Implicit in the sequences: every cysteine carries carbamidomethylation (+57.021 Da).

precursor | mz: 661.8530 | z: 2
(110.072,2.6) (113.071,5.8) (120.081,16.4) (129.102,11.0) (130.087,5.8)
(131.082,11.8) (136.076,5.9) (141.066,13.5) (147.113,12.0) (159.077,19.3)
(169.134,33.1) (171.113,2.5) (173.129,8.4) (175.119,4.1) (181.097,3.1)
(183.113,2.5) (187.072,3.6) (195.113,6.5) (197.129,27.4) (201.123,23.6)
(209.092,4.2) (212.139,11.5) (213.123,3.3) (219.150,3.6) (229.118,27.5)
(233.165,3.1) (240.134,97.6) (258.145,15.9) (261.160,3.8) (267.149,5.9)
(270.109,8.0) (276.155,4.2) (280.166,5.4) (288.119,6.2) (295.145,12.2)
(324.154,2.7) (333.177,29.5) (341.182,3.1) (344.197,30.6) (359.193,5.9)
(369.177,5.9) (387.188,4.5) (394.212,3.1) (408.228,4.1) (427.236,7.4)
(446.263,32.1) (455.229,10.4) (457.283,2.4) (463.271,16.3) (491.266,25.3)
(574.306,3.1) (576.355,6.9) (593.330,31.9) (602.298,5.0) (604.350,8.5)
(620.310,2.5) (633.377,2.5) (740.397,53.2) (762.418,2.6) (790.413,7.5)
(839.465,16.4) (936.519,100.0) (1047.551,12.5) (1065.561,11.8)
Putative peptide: GTVEPVFFLGEK (0.99)
Calculated mass: 1321.6918 Da | Precursor mass error: -0.3 ppm | Matched intensity: 84% | Protein match: Glutathione S-transferase GST epsilon12 (A0A5Q0TZH2) | Residues: 113-124 | Organism: Spodoptera frugiperda | Observed mass: 1321.691 Da | Stretches of unproven order: G1-T2
Assignments:
(110.072,2.6)[unknown] (113.071,5.8)[unknown] (120.081,16.4)[imm(F)] (129.102,11.0)[y1-H2O] (130.087,5.8)[y1-NH3]
(131.082,11.8)[a2] (136.076,5.9)[unknown] (141.066,13.5)[b2-H2O] (147.113,12.0)[y1] (159.077,19.3)[b2]
(169.134,33.1)[internal PV-CO] (171.113,2.5)[internal LG] (173.129,8.4)[internal TV-CO] (175.119,4.1)[unknown] (181.097,3.1)[unknown]
(183.113,2.5)[internal TV-H2O] (187.072,3.6)[internal GE] (195.113,6.5)[unknown] (197.129,27.4)[internal PV] (201.123,23.6)[internal TV]
(209.092,4.2)[unknown] (212.139,11.5)[unknown] (213.123,3.3)[unknown] (219.150,3.6)[unknown] (229.118,27.5)[internal VE]
(233.165,3.1)[internal FL-CO] (240.134,97.6)[b3-H2O] (258.145,15.9)[b3] (261.160,3.8)[internal FL] (267.149,5.9)[internal FF-CO]
(270.109,8.0)[unknown] (276.155,4.2)[y2] (280.166,5.4)[unknown] (288.119,6.2)[unknown] (295.145,12.2)[internal FF]
(324.154,2.7)[unknown] (333.177,29.5)[y3] (341.182,3.1)[unknown] (344.197,30.6)[internal PVF] (359.193,5.9)[a4]
(369.177,5.9)[b4-H2O] (387.188,4.5)[b4] (394.212,3.1)[internal VFF] (408.228,4.1)[internal FFL] (427.236,7.4)[unknown]
(446.263,32.1)[y4] (455.229,10.4)[unknown] (457.283,2.4)[unknown] (463.271,16.3)[unknown] (491.266,25.3)[internal PVFF]
(574.306,3.1)[y10-NH3²⁺] (576.355,6.9)[unknown] (593.330,31.9)[y5] (602.298,5.0)[unknown] (604.350,8.5)[internal PVFFL]
(620.310,2.5)[unknown] (633.377,2.5)[unknown] (740.397,53.2)[y6] (762.418,2.6)[unknown] (790.413,7.5)[unknown]
(839.465,16.4)[y7] (936.519,100.0)[y8] (1047.551,12.5)[b10] (1065.561,11.8)[y9]

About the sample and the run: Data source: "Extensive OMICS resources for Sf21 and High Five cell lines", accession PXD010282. Species in the dataset: Spodoptera frugiperda and Trichoplusia ni. The sample: strain: Sf21; material: cells; extract: tryptic peptides, high pH reversed-phase prefractionated; method: MaxQuant Andromeda peak list, HCD FTMS. Proteins were digested with trypsin. Fragment peaks have been charge-reduced to 1+ wherever their charge could be determined.